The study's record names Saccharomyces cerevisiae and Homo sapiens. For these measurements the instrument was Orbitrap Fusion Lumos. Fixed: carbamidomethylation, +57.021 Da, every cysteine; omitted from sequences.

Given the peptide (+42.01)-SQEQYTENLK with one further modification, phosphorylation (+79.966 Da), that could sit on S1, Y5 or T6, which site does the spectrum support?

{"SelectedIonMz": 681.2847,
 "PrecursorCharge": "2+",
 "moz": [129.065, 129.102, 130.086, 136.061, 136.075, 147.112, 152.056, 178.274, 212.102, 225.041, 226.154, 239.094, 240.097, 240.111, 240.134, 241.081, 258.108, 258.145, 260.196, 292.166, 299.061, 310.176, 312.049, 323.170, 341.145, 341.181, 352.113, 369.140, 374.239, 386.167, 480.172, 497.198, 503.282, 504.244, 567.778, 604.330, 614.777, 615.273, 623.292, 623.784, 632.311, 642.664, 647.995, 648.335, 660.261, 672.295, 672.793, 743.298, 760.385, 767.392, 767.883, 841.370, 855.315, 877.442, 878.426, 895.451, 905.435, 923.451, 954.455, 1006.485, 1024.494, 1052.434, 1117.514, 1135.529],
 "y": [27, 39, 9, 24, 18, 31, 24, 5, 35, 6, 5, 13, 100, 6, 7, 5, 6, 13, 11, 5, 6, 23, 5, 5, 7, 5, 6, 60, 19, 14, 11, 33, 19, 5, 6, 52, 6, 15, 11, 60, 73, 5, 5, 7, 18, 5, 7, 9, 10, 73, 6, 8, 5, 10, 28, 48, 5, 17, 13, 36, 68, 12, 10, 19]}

With the modification at S1, the peptide reads (+42.01)-S(+79.97)QEQYTENLK. Evidence: y6 at 767.392, y7 at 895.451 and y8 at 1024.494. Fits S1. Does not fit Y5. Placement on S1 fits y5 at 604.330, y6 at 767.392 and y8 at 1024.494; placement on T6 does not.

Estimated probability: 99%
Ions assigned:
y1-H2O: 129.102
y1-NH3: 130.086
immonium Y: 136.075
y1: 147.112
b2-H3PO4: 240.097
internal QE: 258.108
y2: 260.196
b3-H3PO4: 369.140
y3: 374.239
internal QEQ: 386.167
b4-H3PO4: 497.198
y4: 503.282
y9-H2O++: 567.778
y5: 604.330
b5-H3PO4: 660.261
y6: 767.392
y7-H2O: 877.442
y7-NH3: 878.426
y7: 895.451
y8-H2O: 1006.485
y8: 1024.494
y9-NH3: 1135.529